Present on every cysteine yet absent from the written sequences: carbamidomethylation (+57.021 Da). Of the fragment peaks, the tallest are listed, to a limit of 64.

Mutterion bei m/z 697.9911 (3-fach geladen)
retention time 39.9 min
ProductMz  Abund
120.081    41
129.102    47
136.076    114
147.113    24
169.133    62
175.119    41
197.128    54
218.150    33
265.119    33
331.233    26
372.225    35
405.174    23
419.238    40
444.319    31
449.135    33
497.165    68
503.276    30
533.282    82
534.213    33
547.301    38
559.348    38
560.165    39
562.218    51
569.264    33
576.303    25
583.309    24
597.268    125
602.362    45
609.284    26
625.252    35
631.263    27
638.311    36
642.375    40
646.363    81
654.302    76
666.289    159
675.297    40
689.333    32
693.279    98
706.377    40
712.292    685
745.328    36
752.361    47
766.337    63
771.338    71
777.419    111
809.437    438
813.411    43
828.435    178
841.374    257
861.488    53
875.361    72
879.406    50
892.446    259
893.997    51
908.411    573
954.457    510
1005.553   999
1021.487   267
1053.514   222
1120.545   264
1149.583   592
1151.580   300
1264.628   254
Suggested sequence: SKYW[+31.9898]DPVYEDAM[+15.9949]DLIAK (prob. 85%) or something else (prob. 15%)
Explained intensity: 30%; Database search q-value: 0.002; Order not shown by the fragments: S1-W4
Peak assignments:
ion	m/z
y_1-H2O+	129.102
imm. Y	136.076
y_1+	147.113
y_2+	218.150
y_3+	331.233
b_6++	405.174
y_4+	444.319
internal DAM[+15.9949]D	449.135
internal YW[+31.9898]D	497.165
y_5+	559.348
b_4+	597.268
internal PVYEDA	675.297
y_6+	706.377
b_5+	712.292
y_7+	777.419
y_8+	892.446
b_7+	908.411
y_9+	1021.487

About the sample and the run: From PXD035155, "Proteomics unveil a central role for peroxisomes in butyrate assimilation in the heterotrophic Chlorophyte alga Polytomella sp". The sample analysed here came from Polytomella sp. SAG 198.80. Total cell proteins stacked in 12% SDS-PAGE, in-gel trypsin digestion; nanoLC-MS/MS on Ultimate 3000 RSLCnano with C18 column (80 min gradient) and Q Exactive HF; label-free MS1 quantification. Recorded for this sample: strain: SAG 198.80; material: cells; medium: HBP medium with butyrate (1 gC/L); time: exponential growth phase. The enzyme used for digestion was trypsin. Acquisition instrument: Q Exactive HF.